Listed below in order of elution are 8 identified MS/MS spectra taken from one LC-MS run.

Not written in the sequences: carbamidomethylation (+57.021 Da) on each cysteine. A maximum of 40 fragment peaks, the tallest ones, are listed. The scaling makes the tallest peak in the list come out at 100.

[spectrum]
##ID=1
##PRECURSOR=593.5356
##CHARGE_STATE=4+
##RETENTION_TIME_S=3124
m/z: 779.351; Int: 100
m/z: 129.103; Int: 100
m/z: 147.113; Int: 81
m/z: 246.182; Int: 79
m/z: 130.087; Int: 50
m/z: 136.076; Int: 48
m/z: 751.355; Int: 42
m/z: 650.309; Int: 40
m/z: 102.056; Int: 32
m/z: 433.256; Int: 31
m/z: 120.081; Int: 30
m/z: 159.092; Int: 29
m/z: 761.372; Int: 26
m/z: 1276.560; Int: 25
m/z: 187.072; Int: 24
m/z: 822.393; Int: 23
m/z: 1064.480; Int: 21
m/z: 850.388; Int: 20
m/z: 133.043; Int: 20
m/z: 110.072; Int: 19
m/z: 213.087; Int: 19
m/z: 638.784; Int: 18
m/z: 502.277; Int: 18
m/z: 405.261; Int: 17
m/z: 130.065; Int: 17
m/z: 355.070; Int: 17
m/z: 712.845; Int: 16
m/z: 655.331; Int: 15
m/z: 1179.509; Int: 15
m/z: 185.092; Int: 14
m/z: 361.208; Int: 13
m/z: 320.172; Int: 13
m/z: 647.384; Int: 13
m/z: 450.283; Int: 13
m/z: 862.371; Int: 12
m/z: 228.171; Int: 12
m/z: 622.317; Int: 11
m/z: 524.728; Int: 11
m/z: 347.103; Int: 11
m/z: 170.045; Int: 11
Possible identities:
1. RYICGEAPDYDRSQWLDVK (high)
Precursor mass error: +3.0 ppm
Explained intensity: 79%
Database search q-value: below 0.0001
Neutral mass: 2370.113 Da
Stretches of unproven order: R1-Y2, C4-G5, Y10-L16
Fragment assignments:
- y1, 147.113
- y2, 246.182
- y3, 361.208
- y10^2+, 655.331
- y11^2+, 712.845
- y12^2+, 761.372
- b2, 320.172
- b3, 433.256
- b5, 650.309
- b6, 779.351
- b7, 850.388
- y1-18, 129.103
- y1-17, 130.087
- y2-18, 228.171
- a3, 405.261
- a5, 622.317
- a6, 751.355
- a7, 822.393
- int PD-28, 185.092
- int GE, 187.072
- int PD, 213.087
- int CGE, 347.103
- immonium E, 102.056
- immonium C(cam), 133.043
- immonium Y, 136.076
- immonium W, 159.092

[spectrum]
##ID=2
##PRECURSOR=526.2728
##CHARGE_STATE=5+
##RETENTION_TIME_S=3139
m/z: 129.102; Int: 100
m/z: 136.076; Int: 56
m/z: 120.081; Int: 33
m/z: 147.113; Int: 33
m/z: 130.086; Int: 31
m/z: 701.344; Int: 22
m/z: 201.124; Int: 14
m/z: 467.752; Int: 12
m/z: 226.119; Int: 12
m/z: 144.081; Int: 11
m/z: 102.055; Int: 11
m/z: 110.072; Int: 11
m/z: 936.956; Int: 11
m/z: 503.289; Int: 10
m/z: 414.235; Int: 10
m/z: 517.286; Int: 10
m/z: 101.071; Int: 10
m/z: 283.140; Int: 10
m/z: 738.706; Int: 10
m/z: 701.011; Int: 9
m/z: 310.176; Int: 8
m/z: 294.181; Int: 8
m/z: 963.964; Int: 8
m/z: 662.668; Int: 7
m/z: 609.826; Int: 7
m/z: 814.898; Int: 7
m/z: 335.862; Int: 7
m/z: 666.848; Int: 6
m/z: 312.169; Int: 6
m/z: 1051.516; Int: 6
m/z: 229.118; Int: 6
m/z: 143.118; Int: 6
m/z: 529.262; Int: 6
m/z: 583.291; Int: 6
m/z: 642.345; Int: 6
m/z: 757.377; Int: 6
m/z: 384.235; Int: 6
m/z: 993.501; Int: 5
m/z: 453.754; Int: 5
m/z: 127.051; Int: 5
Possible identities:
1. IGDKLDIICPRAEAGRPYEYYK (fairly high)
Precursor mass error: +2.4 ppm
Explained intensity: 56%
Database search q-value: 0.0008
Neutral mass: 2626.328 Da
Stretches of unproven order: I1-K4, I8-Y20
Fragment assignments:
- y1, 147.113
- y2, 310.176
- y15^2+, 936.956
- y16^2+, 993.501
- y16^3+, 662.668
- y17^3+, 701.011
- y18^3+, 738.706
- b4, 414.235
- b6, 642.345
- y1-18, 129.102
- y1-17, 130.086
- y8-18^2+, 529.262
- a2, 143.118
- immonium E, 102.055
- immonium Y, 136.076

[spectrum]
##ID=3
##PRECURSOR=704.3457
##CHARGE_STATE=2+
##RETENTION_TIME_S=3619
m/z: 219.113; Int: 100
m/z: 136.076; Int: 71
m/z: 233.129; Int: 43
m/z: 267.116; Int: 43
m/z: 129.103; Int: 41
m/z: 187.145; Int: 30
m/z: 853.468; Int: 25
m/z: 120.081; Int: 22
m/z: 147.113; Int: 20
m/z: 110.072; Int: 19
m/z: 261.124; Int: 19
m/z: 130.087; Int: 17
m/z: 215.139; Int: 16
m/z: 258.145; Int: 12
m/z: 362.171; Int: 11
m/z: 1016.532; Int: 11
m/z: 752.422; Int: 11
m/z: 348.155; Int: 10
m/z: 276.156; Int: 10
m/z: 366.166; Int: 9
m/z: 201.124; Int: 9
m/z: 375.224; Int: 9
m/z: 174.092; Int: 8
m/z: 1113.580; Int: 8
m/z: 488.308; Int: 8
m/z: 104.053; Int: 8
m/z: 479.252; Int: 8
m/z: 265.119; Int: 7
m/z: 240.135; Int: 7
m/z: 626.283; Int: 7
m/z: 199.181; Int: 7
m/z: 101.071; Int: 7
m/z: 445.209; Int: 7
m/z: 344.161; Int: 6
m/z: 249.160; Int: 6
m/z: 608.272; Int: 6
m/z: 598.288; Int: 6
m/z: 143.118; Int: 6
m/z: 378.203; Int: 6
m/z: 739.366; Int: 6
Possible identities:
1. YMPYTTYLVEK (high)
Precursor mass error: -1.7 ppm
Explained intensity: 52%
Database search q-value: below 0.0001
Neutral mass: 1406.677 Da
Stretches of unproven order: Y1-M2, T6-Y7
Fragment assignments:
- y1, 147.113
- y2, 276.156
- y3, 375.224
- y4, 488.308
- y6, 752.422
- y7, 853.468
- y8, 1016.532
- y9, 1113.580
- y1-18, 129.103
- y1-17, 130.087
- y2-18, 258.145
- a2, 267.116
- int PYT-18, 344.161
- int YTT-18, 348.155
- int PYT, 362.171
- int YTT, 366.166
- int TYL, 378.203
- int TTYL, 479.252
- int PYTTY, 626.283
- int PYTTYL, 739.366
- immonium M, 104.053
- immonium Y, 136.076

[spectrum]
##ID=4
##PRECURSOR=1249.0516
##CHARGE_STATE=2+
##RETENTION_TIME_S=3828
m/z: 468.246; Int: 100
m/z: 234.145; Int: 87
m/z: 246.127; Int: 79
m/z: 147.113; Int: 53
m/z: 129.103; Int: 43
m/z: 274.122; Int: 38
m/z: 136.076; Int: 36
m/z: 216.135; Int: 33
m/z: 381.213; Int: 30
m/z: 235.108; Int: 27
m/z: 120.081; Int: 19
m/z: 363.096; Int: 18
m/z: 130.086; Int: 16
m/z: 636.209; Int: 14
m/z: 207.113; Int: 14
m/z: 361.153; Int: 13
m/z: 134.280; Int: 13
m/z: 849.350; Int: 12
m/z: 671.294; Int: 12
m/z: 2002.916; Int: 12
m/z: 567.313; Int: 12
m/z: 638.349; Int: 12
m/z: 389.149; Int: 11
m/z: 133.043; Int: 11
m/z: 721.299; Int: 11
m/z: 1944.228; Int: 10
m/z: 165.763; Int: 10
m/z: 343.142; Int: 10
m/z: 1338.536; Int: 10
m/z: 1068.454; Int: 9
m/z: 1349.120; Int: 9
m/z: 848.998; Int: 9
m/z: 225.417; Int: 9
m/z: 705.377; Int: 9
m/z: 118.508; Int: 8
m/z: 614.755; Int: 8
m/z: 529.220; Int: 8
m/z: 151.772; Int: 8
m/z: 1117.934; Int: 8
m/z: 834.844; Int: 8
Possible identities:
1. CLSCDLNPERCQYYAVSFSK (fairly high)
Precursor mass error: +0.6 ppm
Explained intensity: 81%
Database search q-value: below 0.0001
Neutral mass: 2496.089 Da
Stretches of unproven order: C1-L2, C4-D5, L6-Y14
Fragment assignments:
- y1, 147.113
- y2, 234.145
- y3, 381.213
- y4, 468.246
- y5, 567.313
- y6, 638.349
- b2, 274.122
- b3, 361.153
- b5, 636.209
- y1-18, 129.103
- y1-17, 130.086
- y2-18, 216.135
- b3-18, 343.142
- b10-17^2+, 614.755
- a1, 133.043
- a2, 246.127
- int YA-28, 207.113
- int YA, 235.108
- int SCD, 363.096
- int CDL, 389.149
- int PERCQ, 671.294
- immonium F, 120.081
- immonium Y, 136.076

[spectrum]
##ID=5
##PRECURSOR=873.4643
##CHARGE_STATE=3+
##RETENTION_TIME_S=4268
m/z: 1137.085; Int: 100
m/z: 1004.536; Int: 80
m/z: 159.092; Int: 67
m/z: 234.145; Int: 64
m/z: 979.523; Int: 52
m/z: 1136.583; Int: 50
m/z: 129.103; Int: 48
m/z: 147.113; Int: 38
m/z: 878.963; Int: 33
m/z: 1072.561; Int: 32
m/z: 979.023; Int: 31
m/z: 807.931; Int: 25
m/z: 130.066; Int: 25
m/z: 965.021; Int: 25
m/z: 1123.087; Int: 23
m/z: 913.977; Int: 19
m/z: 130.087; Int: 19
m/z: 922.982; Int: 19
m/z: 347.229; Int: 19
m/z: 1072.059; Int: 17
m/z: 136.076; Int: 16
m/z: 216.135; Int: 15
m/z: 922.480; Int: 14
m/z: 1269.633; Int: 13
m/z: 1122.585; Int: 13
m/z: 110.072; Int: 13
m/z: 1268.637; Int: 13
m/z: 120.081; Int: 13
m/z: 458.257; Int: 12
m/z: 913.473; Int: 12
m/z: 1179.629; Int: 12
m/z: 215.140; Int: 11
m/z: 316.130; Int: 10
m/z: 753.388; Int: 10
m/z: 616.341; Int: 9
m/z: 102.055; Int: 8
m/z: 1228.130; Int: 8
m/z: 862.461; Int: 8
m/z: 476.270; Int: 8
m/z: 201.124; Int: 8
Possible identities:
1. VMARFVKGDARPAEIDSLWEISK (fairly high)
Precursor mass error: +0.9 ppm
Explained intensity: 83%
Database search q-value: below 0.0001
Neutral mass: 2617.371 Da
Stretches of unproven order: V1-R4, F5-D9, A10-R11, P12-D16
Fragment assignments:
- y1, 147.113
- y2, 234.145
- y3, 347.229
- y4, 476.270
- y7, 862.461
- y14^2+, 807.931
- b4, 458.257
- b9, 1004.536
- b11^2+, 616.341
- b16^2+, 878.963
- b17^2+, 922.480
- b18^2+, 979.023
- b19^2+, 1072.059
- b20^2+, 1136.583
- y1-18, 129.103
- y1-17, 130.087
- y2-18, 216.135
- y9-18, 1072.561
- b17-18^2+, 913.473
- b22-17^2+, 1228.130
- int SL, 201.124
- int WE, 316.130
- immonium E, 102.055
- immonium F, 120.081
- immonium W, 159.092
- b17-18^2+ isotope, 913.977
- b17^2+ isotope, 922.982
- b18^2+ isotope, 979.523
- b20^2+ isotope, 1137.085

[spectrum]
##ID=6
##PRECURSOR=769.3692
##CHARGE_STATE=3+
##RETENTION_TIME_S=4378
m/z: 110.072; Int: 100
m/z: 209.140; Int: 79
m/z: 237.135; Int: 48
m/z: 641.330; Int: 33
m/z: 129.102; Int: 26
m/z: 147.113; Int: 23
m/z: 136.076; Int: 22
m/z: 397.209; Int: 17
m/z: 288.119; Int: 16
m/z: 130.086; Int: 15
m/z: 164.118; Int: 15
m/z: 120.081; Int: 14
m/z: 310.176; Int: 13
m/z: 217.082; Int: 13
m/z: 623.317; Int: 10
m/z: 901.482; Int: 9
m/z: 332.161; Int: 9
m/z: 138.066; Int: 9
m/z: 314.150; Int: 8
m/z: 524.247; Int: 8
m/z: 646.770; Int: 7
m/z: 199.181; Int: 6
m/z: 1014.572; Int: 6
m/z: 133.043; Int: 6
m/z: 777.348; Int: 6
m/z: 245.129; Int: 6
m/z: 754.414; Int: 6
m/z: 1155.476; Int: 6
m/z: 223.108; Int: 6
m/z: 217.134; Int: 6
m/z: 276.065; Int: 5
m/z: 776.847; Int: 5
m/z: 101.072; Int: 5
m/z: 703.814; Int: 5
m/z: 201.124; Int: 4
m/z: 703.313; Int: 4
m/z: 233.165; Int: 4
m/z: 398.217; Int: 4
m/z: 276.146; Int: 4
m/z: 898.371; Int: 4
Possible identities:
1. HVSEAVCDEQHLFLPFSYK (high)
Precursor mass error: +0.9 ppm
Explained intensity: 92%
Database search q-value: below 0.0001
Neutral mass: 2305.086 Da
Stretches of unproven order: H1-V2, S3-A5, C7-D8, E9-Q10, P15-F16
Fragment assignments:
- y1, 147.113
- y2, 310.176
- y3, 397.209
- y5, 641.330
- y6, 754.414
- y7, 901.482
- y8, 1014.572
- b2, 237.135
- b5, 524.247
- b6, 623.317
- b8, 898.371
- b10, 1155.476
- b11^2+, 646.770
- b12^2+, 703.313
- b13^2+, 776.847
- y1-18, 129.102
- y1-17, 130.086
- a2, 209.140
- int SE, 217.082
- int PF-28, 217.134
- int PF, 245.129
- int CD, 276.065
- int SEA, 288.119
- int PFS-18, 314.150
- int PFS, 332.161
- int HLF, 398.217
- immonium Q, 101.072
- immonium H, 110.072
- immonium F, 120.081
- immonium C(cam), 133.043
- immonium Y, 136.076
- b12^2+ isotope, 703.814
- b13^2+ isotope, 777.348

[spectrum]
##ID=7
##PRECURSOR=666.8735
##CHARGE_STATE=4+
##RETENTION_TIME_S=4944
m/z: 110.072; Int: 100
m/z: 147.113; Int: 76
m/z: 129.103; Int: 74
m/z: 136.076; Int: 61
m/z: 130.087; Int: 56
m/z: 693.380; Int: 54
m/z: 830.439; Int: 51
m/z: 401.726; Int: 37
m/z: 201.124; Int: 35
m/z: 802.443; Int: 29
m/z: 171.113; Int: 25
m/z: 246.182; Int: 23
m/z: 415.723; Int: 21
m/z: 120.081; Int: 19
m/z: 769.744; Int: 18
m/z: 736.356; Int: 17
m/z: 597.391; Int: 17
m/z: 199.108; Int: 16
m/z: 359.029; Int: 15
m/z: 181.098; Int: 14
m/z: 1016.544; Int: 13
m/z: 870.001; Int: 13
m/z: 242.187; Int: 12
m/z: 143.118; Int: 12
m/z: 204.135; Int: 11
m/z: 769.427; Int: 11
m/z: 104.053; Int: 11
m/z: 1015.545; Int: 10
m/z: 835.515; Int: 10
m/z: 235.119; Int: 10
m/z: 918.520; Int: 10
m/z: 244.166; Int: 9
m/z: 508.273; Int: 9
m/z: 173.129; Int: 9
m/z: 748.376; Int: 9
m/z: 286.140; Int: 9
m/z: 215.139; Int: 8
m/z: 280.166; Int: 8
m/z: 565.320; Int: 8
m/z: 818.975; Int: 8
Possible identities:
1. HRALSQHPTVNDDLPNRIIAGLVK (fairly high)
Precursor mass error: +1.1 ppm
Explained intensity: 69%
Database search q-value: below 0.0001
Neutral mass: 2663.465 Da
Stretches of unproven order: H1-S5, P8-T9, V10-D13, L14-I19, A20-L22
Fragment assignments:
- y1, 147.113
- y2, 246.182
- y5^2+, 244.166
- y11^2+, 597.391
- y15^2+, 818.975
- b5, 565.320
- b6, 693.380
- b7, 830.439
- b7^2+, 415.723
- b13^2+, 736.356
- y1-18, 129.103
- y1-17, 130.087
- a7, 802.443
- int GL-28, 143.118
- int GL, 171.113
- int LS-28, 173.129
- int PT-18, 181.098
- int PT, 199.108
- int LS, 201.124
- int HP, 235.119
- immonium H, 110.072

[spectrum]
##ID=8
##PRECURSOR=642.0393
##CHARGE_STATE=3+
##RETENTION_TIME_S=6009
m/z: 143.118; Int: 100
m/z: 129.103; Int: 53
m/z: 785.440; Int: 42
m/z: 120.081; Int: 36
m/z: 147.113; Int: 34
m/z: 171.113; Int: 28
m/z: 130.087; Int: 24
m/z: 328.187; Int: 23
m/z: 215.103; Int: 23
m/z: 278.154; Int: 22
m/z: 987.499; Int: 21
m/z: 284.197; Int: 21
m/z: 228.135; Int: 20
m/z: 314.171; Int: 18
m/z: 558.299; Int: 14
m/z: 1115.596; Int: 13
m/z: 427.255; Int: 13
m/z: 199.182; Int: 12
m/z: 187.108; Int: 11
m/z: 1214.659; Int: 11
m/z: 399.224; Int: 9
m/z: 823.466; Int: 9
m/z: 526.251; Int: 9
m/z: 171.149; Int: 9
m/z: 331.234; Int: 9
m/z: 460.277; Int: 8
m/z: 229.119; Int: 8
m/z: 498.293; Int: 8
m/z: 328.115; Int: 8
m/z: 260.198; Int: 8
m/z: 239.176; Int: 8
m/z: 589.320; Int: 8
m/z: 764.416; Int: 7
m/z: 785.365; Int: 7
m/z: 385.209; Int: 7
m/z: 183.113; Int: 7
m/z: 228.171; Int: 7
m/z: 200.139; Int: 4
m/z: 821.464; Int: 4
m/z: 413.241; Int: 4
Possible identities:
1. LGILDVVVKSDPVEEAIK (high)
Precursor mass error: +1.7 ppm
Explained intensity: 76%
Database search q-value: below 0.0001
Neutral mass: 1923.096 Da
Stretches of unproven order: L1-G2, D5-V7, S10-D11, P12-V13
Fragment assignments:
- y1, 147.113
- y2, 260.198
- y3, 331.234
- y4, 460.277
- y5, 589.320
- y7, 785.440
- y9, 987.499
- y10, 1115.596
- y10^2+, 558.299
- y11, 1214.659
- y14^2+, 764.416
- b2, 171.113
- b3, 284.197
- y1-18, 129.103
- y1-17, 130.087
- a2, 143.118
- int DV-28, 187.108
- int DV, 215.103
- int VK, 228.171
- int LD, 229.119
- int DVV, 314.171
- int LDV, 328.187
- int GILD, 399.224
- int DVVV, 413.241
- int LDVV, 427.255
- int PVEEA, 526.251

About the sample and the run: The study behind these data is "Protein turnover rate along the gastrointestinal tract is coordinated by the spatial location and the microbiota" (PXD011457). This sample is of Mus musculus origin. Epithelial cells were lysed in boiling SDS buffer, digested with LysC by FASP and fractionated by SAX into pH fractions. Mucus samples were prepared by FASP with guanidinium chloride. Analysis was by nanoLC-MS/MS on a Q Exactive. The sample: fraction: SAX fraction pH 3. Fragmentation used: HCD.